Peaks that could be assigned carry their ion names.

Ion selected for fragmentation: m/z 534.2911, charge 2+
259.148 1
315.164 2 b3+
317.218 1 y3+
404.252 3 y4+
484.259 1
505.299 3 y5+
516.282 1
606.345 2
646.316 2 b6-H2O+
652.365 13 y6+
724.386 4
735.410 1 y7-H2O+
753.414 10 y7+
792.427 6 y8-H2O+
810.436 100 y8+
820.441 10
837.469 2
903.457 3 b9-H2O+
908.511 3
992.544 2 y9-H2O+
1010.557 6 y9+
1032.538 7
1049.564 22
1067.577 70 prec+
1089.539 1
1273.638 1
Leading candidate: GK(+72.02)GTFTSGLK (fairly high)
Molecular formula: C47H78N12O16
Calculated monoisotopic mass: 1066.5659 Da
Share of listed intensity explained: 80%
Bonds covered: 7 of 9
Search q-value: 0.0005
Source protein: Succinate--CoA ligase [ADP-forming] subunit beta, mitochondrial (Sucla2, Q9Z2I9)
Protein positions: 107-116
Organism: Mus musculus
Neutral mass: 1066.568 Da
Residues whose order the peaks leave open: G8-K10

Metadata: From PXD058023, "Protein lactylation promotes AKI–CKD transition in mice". Sample organism: Mus musculus. Experimental condition: material: kidney. Cleaved with trypsin. The instrument used was timsTOF Pro. Fragments with a clear isotope pattern were recalculated as singly charged ions.